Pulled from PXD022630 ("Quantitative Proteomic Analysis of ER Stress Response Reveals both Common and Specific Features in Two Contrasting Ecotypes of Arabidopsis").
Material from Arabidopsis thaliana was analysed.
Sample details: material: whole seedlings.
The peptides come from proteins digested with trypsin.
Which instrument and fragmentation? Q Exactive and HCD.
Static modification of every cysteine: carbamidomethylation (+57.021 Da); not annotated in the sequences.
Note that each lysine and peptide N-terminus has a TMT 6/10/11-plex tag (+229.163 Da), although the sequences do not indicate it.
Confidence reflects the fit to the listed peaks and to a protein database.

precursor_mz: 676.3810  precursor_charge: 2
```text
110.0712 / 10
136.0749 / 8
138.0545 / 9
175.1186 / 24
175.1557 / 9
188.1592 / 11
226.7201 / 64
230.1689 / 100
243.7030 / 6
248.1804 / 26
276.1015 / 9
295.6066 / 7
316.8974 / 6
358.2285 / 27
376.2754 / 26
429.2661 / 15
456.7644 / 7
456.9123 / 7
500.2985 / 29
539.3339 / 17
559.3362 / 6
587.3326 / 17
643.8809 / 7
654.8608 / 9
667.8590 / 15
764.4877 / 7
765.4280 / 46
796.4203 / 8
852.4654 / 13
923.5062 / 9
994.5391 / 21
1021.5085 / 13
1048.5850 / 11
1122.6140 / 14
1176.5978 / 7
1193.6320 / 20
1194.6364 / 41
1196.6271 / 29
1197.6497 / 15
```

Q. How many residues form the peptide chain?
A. Its length is 8 residues.

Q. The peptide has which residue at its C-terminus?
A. K (lysine).

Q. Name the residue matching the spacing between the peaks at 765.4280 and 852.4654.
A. Subtraction gives 87.0374, which matches the residue mass of serine (S) (87.0320).

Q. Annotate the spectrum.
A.
ion	m/z
y_1	376.2754
y_2	539.3339
y_4	765.4280
y_5	852.4654
y_6	923.5062
y_7	994.5391
b_1	358.2285
b_2	429.2661
b_3	500.2985
b_4	587.3326
a_4	559.3362
imm(Y)	136.0749
tag ion	230.1689

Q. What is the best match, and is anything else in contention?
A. QAASPEYK [almost certain, 99%]

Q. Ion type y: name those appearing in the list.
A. y1, y2, y4, y5, y6 and y7.

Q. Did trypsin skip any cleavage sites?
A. There are none.

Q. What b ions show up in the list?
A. b1, b2, b3 and b4.

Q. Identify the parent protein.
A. Serine hydroxymethyltransferase 6 (SHM6, Q9LM59), residues 440 to 447; number of other genes with the same peptide: 2.